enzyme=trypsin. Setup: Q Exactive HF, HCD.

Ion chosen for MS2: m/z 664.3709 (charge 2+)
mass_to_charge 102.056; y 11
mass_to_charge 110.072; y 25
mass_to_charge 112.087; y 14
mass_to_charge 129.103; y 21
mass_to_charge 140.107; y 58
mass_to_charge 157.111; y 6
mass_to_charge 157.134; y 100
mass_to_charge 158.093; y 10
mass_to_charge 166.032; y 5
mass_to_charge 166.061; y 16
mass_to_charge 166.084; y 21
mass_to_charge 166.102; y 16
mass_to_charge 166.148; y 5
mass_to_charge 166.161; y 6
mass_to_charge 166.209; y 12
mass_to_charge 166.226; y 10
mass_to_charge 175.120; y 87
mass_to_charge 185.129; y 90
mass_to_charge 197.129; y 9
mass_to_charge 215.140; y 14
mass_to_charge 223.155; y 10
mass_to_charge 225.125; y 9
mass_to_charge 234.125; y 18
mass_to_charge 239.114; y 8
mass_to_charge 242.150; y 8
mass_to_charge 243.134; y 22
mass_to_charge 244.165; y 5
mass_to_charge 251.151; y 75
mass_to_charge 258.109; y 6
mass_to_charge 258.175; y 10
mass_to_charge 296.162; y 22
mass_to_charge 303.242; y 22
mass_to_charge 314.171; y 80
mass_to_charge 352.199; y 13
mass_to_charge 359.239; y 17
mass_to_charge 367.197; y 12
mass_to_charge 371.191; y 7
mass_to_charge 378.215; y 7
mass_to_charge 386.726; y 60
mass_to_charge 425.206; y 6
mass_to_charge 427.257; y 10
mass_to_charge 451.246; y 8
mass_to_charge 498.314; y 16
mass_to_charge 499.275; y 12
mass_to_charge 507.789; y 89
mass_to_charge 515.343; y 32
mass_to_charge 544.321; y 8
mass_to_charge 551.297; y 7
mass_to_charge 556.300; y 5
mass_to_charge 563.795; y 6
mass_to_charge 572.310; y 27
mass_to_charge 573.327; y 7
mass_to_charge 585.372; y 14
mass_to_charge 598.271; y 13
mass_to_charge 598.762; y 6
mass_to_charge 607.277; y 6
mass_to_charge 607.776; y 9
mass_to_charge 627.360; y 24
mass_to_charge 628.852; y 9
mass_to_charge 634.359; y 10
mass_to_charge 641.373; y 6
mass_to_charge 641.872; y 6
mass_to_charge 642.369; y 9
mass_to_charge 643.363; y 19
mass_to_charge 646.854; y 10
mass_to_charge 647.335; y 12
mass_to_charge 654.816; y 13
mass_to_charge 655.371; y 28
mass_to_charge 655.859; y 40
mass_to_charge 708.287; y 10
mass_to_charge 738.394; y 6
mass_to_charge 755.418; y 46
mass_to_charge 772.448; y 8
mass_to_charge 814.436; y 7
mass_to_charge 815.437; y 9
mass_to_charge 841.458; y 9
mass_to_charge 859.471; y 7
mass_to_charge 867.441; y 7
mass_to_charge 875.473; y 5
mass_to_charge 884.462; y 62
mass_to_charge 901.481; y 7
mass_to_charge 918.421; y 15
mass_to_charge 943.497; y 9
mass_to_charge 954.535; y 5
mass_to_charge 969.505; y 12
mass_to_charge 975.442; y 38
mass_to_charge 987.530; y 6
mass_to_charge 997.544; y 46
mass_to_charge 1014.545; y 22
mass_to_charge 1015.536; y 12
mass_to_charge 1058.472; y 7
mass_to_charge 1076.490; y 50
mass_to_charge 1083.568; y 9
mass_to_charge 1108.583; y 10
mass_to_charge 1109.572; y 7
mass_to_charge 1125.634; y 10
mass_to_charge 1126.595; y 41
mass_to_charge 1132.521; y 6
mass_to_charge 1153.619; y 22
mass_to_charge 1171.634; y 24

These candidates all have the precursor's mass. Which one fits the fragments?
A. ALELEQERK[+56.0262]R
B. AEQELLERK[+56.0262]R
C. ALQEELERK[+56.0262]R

The answer is A. The counts of b and y ions that match are 16 for A, 6 for B and 9 for C.

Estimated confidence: high
Ions assigned:
E immonium 102.056
R-NH3 immonium 112.087
y(1)-H2O 157.111
a(2) 157.134
y(1)-NH3 158.093
y(1) 175.120
b(2) 185.129
int. LE-CO 215.140
int. LE-H2O 225.125
int. LE 243.134
int. EQ 258.109
b(3)-H2O 296.162
b(3) 314.171
y(2) 359.239
int. LEQ 371.191
y(5)-NH3^2+ 378.215
y(5)^2+ 386.726
b(4) 427.257
y(6)^2+ 451.246
y(3)-NH3 498.314
y(7)-NH3^2+ 499.275
y(7)^2+ 507.789
y(3) 515.343
b(5) 556.300
y(8)-NH3^2+ 563.795
y(8)^2+ 572.310
y(4)-NH3 627.360
y(9)^2+ 628.852
precursor-H2O^2+ 655.371
precursor-NH3^2+ 655.859
y(5)-NH3 755.418
y(5) 772.448
y(6)-NH3 884.462
y(6) 901.481
b(8) 969.505
y(7)-NH3 997.544
a(9) 1125.634
y(8)-NH3 1126.595
b(9) 1153.619